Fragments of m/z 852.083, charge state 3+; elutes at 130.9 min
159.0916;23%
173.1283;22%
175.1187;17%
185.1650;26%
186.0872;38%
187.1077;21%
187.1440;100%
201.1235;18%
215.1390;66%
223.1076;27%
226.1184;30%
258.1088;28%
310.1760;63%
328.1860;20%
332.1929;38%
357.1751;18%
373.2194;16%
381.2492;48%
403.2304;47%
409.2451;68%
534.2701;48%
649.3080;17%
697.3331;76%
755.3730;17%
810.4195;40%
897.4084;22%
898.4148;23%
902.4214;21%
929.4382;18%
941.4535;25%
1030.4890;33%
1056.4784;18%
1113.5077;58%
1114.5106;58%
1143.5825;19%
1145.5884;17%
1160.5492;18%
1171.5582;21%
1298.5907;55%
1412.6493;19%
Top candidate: TILGEMGAEQLLGQGDMLYMAGGAK
Confidence: confident
Not ruled out: nothing close
Modified residues: none | Share of listed intensity explained: 58% | Backbone bonds with an ion: 12 of 24 | Protein match: DNA translocase FtsK (SPO3416, Q5LMZ6) | Neutral mass: 2553.227 Da | Residues whose order the peaks leave open: T1-I2, L3-E9, G13-Q14, G22-K25
What each peak is: 186.0872 is internal-GQ, 187.1440 is a2, 201.1235 is y2-NH3, 215.1390 is b2, 258.1088 is internal-EQ, 332.1929 is y4, 403.2304 is y5, 534.2701 is y6, 697.3331 is y7, 755.3730 is b8-H2O, 810.4195 is y8, 902.4214 is b9, 941.4535 is y9, 1030.4890 is b10, 1056.4784 is y10, 1113.5077 is y11, 1114.5106 is y11 iso1, 1298.5907 is y13

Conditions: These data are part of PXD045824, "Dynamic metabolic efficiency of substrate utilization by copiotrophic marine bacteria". Species in the dataset: Alteromonas macleodii and Ruegeria pomeroyi DSS-3. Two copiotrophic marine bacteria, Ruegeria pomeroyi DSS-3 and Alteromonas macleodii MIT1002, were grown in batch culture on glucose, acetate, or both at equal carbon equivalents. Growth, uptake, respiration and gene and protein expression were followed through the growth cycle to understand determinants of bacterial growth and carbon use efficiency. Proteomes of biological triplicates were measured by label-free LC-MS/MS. Conditions of this sample: strain: DSS-3; material: cells; medium: glucose + acetate. Digest: trypsin. These spectra were measured on Orbitrap Fusion.